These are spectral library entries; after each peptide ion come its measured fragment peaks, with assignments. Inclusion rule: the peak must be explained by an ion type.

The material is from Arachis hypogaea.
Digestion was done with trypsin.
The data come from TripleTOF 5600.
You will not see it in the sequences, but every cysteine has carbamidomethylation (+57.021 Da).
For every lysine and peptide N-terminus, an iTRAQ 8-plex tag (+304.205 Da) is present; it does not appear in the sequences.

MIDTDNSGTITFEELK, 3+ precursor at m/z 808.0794
305.213,4231 intact tag
436.255,6206 b1
451.313,10000 y1
549.336,5046 b2
564.400,5220 y2
664.373,4218 b3
880.455,3463 b5
994.497,2395 b6
1070.592,2250 y6
1221.577,3390 b9-18
Probability correct: 99%